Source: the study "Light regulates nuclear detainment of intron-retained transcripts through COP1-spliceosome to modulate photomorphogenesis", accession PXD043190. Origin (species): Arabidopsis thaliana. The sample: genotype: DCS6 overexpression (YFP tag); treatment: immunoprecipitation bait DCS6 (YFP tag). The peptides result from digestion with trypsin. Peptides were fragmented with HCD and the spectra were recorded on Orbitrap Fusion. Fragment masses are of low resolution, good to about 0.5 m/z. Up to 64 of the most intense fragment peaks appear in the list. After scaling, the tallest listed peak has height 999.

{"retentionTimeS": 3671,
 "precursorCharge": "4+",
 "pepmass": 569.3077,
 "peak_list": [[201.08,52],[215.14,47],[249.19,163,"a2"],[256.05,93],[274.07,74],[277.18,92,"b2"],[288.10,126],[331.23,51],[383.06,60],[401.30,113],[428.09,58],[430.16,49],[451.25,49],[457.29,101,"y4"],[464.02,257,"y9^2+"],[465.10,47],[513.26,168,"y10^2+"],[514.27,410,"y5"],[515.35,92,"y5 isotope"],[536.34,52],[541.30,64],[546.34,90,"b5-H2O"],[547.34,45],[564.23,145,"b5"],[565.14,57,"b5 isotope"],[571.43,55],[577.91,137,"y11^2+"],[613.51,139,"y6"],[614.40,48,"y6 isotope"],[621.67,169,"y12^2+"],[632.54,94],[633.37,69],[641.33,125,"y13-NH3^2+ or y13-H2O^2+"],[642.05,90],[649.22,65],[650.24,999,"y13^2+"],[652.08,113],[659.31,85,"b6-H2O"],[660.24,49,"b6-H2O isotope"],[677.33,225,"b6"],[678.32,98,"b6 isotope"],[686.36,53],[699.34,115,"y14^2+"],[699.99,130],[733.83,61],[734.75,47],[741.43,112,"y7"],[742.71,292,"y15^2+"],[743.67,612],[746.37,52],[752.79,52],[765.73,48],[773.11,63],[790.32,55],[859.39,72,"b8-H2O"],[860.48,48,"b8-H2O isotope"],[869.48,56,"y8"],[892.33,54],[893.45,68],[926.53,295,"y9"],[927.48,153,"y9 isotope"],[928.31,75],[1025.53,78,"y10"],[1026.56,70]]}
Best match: YLTGEIISVGSEVGQQVGPGKR
Confidence: high
Calculated mass: 2273.2016 Da; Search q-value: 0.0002; Precursor neutral mass: 2273.202 Da